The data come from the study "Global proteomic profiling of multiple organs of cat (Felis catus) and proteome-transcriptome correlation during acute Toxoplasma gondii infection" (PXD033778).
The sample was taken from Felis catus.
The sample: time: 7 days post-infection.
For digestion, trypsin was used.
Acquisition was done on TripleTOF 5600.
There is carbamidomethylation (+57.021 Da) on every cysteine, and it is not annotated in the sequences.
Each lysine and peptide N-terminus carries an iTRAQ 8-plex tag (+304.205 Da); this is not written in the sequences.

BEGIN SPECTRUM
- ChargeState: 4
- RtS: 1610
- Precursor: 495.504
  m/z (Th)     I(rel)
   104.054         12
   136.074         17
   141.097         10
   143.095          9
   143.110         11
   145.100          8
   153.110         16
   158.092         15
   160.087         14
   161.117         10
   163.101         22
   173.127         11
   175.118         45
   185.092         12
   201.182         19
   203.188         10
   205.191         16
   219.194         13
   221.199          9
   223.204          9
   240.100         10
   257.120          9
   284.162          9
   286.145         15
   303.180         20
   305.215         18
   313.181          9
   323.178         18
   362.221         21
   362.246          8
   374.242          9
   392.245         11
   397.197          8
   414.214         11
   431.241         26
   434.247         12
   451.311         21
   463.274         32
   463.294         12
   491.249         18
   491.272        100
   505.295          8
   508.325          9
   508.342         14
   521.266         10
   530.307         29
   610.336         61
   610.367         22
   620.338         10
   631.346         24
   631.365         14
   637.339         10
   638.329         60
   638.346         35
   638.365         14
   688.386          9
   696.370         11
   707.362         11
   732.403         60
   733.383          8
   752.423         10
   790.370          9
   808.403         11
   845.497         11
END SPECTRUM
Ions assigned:
imm M: 104.054
whole tag: 305.215
b1: 392.245
precursor-NH3(4+): 491.249
y2: 508.342
b4: 707.362
b5: 808.403
Candidate sequences:
#1 SEGETIMSSNMGK - good, 90%
PTMs: only the fixed ones; Formula: C67[13C]14H139N21[15N]2O29S2; Calculated mass: 1977.9961 Da; Bond coverage: 4 of 12; Protein: Coatomer subunit delta (ARCN1, A0ABI8ACA0); Position in protein: 221-233